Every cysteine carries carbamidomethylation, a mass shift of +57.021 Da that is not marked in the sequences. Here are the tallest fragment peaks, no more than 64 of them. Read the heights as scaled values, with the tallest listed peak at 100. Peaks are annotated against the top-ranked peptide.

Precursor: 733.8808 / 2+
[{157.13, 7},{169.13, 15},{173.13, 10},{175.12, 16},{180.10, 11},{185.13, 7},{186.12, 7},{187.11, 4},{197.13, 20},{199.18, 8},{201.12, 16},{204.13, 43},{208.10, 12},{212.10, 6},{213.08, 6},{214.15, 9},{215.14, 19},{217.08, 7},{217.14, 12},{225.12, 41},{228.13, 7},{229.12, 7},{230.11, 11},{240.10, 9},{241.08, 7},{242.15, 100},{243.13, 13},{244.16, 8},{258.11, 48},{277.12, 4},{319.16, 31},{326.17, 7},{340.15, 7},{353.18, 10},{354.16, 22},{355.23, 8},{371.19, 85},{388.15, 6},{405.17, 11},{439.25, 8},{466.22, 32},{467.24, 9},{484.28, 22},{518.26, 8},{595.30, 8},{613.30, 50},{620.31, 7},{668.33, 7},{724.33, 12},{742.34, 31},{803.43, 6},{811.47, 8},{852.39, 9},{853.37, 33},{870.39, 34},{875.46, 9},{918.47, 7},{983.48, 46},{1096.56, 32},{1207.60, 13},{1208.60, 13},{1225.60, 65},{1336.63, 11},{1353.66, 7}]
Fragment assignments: 204.13: y2+; 319.16: y3+; 466.22: y4+; 613.30: y5+; 742.34: y6+; 870.39: y7+; 983.48: y8+; 1096.56: y9+; 1225.60: y10+; 1353.66: y11+; 242.15: b2+; 371.19: b3+; 484.28: b4+; 186.12: y2-H2O+; 187.11: y2-NH3+; 852.39: y7-H2O+; 853.37: y7-NH3+; 1207.60: y10-H2O+; 1336.63: y11-NH3+; 668.33: y11-H2O++; 225.12: b2-NH3+; 353.18: b3-H2O+; 354.16: b3-NH3+; 214.15: a2+; 215.14: internal-EL-CO; 230.11: internal-QE-CO; 240.10: internal-QE-H2O; 243.13: internal-EL; 258.11: internal-QE; 277.12: internal-EF; 355.23: internal-LLQ; 405.17: internal-QEF; 518.26: internal-LQEF; 1208.60: y10-H2O+ M+1
Assignment: IQELLQEFFDGK (99%)
Modifications: none
Molecular formula: C68H103N15O21
Calculated mass: 1465.7453 Da
Mass error: +1.2 ppm
Share of listed intensity explained: 76%
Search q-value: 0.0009
Observed mass: 1465.747 Da
Residues whose order the peaks leave open: G11-K12

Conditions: Digested with trypsin. What were the spectra measured on? Q Exactive.